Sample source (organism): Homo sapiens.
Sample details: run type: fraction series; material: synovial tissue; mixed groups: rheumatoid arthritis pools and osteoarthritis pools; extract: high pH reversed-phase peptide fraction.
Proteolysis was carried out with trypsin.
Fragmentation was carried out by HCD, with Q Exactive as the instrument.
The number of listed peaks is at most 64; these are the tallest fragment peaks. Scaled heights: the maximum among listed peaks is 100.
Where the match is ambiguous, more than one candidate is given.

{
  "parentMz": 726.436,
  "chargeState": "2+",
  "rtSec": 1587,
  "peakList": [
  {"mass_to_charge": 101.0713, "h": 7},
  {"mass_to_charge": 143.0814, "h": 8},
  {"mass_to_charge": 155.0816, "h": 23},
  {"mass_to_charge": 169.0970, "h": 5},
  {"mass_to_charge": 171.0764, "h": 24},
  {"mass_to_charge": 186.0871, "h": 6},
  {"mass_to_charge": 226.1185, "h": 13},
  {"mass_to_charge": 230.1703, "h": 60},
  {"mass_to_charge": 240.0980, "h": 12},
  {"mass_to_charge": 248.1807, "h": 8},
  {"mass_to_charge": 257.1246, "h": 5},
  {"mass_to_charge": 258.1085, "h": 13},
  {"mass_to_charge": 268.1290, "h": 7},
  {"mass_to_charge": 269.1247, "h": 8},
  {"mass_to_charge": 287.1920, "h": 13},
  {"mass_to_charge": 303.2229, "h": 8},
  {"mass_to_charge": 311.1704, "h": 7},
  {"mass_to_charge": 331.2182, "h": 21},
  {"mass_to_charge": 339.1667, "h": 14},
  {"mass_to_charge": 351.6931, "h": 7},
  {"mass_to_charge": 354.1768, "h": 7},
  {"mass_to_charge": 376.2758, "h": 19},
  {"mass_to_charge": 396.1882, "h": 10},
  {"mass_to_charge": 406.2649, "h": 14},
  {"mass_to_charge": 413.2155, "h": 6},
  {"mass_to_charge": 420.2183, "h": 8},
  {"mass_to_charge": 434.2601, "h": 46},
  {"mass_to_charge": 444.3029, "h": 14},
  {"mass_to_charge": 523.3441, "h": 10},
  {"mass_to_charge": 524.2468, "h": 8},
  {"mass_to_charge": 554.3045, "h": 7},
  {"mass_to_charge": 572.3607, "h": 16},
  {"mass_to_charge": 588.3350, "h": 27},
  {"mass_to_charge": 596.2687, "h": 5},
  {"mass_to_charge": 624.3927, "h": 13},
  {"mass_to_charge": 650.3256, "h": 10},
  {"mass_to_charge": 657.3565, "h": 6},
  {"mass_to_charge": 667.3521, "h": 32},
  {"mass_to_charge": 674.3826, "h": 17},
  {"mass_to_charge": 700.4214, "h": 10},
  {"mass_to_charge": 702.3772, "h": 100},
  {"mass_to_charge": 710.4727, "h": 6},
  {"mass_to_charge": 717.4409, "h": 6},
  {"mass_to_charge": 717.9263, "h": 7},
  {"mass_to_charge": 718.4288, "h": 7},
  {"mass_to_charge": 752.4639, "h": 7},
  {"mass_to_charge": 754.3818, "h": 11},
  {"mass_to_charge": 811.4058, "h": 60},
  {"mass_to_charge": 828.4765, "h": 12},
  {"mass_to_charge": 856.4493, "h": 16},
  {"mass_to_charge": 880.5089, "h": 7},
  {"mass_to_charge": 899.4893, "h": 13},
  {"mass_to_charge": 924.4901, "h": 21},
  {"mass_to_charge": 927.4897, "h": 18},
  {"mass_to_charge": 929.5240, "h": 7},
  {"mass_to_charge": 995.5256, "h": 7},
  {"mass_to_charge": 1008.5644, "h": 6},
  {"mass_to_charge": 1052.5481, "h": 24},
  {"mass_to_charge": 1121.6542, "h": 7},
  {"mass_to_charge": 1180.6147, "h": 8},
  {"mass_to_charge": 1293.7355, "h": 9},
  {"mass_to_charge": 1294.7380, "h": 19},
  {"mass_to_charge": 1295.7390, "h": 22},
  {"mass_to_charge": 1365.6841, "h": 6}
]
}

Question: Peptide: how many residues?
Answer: 8 amino acid residues.

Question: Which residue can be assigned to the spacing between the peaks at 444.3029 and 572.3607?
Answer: Spacing 128.0578 -> glutamine (Q), residue mass 128.0586.

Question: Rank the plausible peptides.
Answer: {"[TMT6plex]-TLQQQTFK[TMT6plex]": 0.99}

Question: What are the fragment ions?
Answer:
101.0713,immonium Q
230.1703,tag ion
303.2229,a1
331.2182,b1
376.2758,y1
444.3029,b2
523.3441,y2
572.3607,b3
624.3927,y3
700.4214,b4
717.9263,prec-17^2
718.4288,prec-17^2 13C
828.4765,b5
880.5089,y5
929.5240,b6
1008.5644,y6
1121.6542,y7

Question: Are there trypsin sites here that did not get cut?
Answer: Zero.

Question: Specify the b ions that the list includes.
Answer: b1, b2, b3, b4, b5 and b6.

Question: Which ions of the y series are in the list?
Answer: y1, y2, y3, y5, y6 and y7.

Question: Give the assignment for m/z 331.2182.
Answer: Ion b1 is the peak at m/z 331.2182: the first residue (T), charge 1+.